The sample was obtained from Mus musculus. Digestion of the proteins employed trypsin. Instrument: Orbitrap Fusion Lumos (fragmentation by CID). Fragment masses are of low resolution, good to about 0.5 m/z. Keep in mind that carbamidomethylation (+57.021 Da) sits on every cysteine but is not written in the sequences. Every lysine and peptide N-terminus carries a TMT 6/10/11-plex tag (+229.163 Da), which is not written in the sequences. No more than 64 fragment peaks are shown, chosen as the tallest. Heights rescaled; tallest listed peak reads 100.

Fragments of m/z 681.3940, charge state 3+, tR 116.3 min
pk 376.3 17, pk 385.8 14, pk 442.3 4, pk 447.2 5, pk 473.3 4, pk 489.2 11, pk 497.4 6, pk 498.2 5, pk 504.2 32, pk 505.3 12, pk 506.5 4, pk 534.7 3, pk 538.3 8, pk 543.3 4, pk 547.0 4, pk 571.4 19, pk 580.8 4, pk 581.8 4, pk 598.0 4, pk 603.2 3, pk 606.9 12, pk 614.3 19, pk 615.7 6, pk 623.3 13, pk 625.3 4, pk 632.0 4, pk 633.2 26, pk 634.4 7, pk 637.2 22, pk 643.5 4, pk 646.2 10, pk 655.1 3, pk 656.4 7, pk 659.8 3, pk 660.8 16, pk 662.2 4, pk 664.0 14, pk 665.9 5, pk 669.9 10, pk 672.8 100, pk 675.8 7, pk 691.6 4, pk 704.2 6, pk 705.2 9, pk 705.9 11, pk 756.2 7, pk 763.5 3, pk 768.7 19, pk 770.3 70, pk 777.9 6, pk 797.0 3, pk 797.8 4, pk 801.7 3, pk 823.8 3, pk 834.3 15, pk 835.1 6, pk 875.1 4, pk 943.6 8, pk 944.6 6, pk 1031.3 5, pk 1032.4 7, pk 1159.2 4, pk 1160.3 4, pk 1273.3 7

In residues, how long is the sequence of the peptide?
It has 15 residues.

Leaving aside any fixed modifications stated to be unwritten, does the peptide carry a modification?
No modifications to list.

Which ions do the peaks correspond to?
y1 (376.3) | y2 (489.2) | y9^2 (637.2) | y10^2 (705.9) | b5 (633.2) | b6 (770.3) | b6^2 (385.8) | b7^2 (442.3) | b11^2 (656.4) | b14^2 (834.3) | y8-H2O^2 (571.4)

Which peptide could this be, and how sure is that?
1. AAFGGHLEAVEELLK (very likely)

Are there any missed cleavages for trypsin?
Missed sites: 0.

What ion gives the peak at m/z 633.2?
m/z 633.2 is labelled b5, which refers to the first 5 residues (AAFGG), charge 1+.

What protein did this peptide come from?
IQ motif and ankyrin repeat domain-containing protein 1 (Iqank1, Q3TYL0), residues 232 to 246.

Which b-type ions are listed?
b5, b6, b7, b11 and b14.